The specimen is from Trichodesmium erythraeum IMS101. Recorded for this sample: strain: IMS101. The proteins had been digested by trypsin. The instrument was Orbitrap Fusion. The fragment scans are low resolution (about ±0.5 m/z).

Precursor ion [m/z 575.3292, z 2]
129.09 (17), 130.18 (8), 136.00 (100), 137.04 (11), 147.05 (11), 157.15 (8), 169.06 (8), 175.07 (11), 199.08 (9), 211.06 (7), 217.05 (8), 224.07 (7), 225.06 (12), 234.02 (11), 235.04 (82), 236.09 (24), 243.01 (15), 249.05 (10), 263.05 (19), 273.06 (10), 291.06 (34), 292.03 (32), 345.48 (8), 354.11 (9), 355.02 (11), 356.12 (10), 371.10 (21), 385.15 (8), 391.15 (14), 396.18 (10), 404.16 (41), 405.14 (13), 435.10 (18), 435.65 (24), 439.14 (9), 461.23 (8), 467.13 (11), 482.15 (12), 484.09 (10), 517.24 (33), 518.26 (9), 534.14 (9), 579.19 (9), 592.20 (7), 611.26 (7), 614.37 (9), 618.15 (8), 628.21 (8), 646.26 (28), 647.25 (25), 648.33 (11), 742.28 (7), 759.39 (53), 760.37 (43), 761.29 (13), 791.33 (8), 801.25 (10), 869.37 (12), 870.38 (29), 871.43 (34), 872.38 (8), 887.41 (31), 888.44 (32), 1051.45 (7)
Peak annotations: 147.05: y1+ +K | 234.02: y2+ +S | 291.06: y3+ +G | 404.16: y4+ +L | 517.24: y5+ +L | 646.26: y6+ +E | 759.39: y7+ +L | 887.41: y8+ +Q | 263.05: b2+ +VY | 391.15: b3+ +Q | 129.09: y1-H2O+ | 217.05: y2-NH3+ | 273.06: y3-H2O+ | 628.21: y6-H2O+ | 742.28: y7-NH3+ | 870.38: y8-NH3+ | 235.04: a2+ | 136.00: immonium Y | 405.14: y4+ iso1 | 518.26: y5+ iso1
Sequences that fit: {"VYQLELLGSK": 0.99}
Molecular formula: C53H88N12O16
Theoretical neutral mass: 1148.6441 Da
Precursor error: -0.2 ppm
From protein: Single-stranded DNA-binding protein (Tery_1149, Q116R3)
Species: Trichodesmium erythraeum